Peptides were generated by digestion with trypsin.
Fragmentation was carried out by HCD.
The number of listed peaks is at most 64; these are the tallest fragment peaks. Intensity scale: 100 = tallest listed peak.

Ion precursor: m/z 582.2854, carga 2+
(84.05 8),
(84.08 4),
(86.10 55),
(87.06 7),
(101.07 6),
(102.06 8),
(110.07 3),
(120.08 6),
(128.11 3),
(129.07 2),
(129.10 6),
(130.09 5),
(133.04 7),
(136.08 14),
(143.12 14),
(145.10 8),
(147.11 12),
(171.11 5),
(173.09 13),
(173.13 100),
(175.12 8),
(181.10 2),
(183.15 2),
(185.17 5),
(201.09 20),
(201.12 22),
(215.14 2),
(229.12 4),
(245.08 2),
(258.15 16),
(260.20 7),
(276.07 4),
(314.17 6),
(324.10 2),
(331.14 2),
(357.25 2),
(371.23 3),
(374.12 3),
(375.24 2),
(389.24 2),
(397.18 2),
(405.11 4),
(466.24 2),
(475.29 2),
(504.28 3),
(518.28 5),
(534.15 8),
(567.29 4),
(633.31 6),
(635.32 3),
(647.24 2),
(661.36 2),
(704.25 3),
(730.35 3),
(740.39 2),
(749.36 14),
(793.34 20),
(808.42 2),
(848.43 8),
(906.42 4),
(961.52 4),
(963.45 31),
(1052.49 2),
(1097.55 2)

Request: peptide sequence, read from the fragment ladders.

Precursor m/z 582.2854, charge 2+, neutral mass 1162.556 Da.

y ladder from the C-terminus, baseline water + proton = 19.018:
y1 147.11: +128.09 = K
y2 260.20: +113.09 = L/I
y3 389.24: +129.04 = E
y4 518.28: +129.04 = E
y5 633.31: +115.03 = D
y6 793.34: +160.03 = C(+57.02)
y7 906.42: +113.08 = L/I
y8 963.45: +57.03 = G
Between the last y ion and the whole peptide (MH+): 200.11 = a gap consistent with L/I + S, or T + V

b ladder, read from the N-terminal end, beginning with a proton (1.007):
b2 201.12: +200.11 = a gap consistent with L/I + S, or T + V
b3 258.15: +57.03 = G
b4 371.23: +113.08 = L/I

That gives [gap 200.11]GLC[Carbamidomethyl]DEELK; these steps do not settle the rest. Each L may be isoleucine.

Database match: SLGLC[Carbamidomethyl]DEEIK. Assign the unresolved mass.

- SL: calculated 200.116, observed 200.11
Total: 1162.554 Da calculated, 1162.556 Da from the precursor.

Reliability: 0.99
Annotation:
y1: 147.11
y2: 260.20
y3: 389.24
y4: 518.28
y5: 633.31
y6: 793.34
y6^2+: 397.18
y7: 906.42
y8: 963.45
b2: 201.12
b3: 258.15
b4: 371.23
y1-H2O: 129.10
y1-NH3: 130.09
a2: 173.13
LG-CO internal: 143.12
LG internal: 171.11
DE internal: 245.08
C[Carbamidomethyl]D internal: 276.07
GLC[Carbamidomethyl] internal: 331.14
DEE internal: 374.12
C[Carbamidomethyl]DE internal: 405.11
C[Carbamidomethyl]DEE internal: 534.15
E-H2O immonium: 84.05
K-NH3 immonium: 84.08
L/I immonium: 86.10
E immonium: 102.06
C(cam) immonium: 133.04